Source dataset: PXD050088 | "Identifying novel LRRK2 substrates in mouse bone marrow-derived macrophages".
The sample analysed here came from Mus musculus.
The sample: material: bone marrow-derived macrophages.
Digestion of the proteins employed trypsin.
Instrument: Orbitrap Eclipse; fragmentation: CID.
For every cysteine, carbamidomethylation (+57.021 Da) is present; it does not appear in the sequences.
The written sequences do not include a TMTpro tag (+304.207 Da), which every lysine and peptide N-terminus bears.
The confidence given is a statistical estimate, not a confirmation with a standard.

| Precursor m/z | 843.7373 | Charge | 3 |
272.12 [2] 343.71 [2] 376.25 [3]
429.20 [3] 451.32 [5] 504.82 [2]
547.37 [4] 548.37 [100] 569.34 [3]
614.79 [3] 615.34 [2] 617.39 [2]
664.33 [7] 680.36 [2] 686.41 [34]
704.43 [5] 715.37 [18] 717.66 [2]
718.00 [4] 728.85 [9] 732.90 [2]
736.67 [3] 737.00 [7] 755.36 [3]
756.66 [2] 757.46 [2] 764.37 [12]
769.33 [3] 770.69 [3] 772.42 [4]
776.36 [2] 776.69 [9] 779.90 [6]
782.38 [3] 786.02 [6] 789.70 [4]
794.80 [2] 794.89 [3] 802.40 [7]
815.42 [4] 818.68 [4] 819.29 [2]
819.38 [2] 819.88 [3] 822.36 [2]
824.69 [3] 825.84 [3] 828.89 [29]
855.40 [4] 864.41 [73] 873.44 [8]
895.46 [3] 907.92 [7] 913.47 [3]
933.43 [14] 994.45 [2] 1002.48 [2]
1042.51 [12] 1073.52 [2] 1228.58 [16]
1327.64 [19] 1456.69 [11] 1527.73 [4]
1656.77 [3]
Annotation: 451.32 (y(1) +K), 548.37 (y(2) +P), 715.37 (y(3) +S(ph)), 802.40 (y(4) +S), 873.44 (y(5) +A), 1002.48 (y(6) +E), 1073.52 (y(7) +A), 376.25 (b(1) +A), 913.47 (b(6)), 1042.51 (b(7) +E), 1228.58 (b(9) +GE), 1327.64 (b(10) +V), 1456.69 (b(11) +E), 1527.73 (b(12) +A), 1656.77 (b(13) +E), 617.39 (y(3)-H3PO4), 704.43 (y(4)-H3PO4), 782.38 (b(5)-H2O), 895.46 (b(6)-H2O), 272.12 (int. AEA), 429.20 (int. LEGE)
Candidate: AS(ph)LGSLEGEVEAEASS(ph)PK
P(correct): 85%
Runners-up: ASLGS(ph)LEGEVEAEASS(ph)PK - 10%
The peaks do not settle the modification site.
Modifications: phosphorylation on S2 and phosphorylation on S16; Error: -1.8 ppm; Bonds covered: 12 of 17; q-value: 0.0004; Protein: AHNAK nucleoprotein (Ahnak, E9Q616)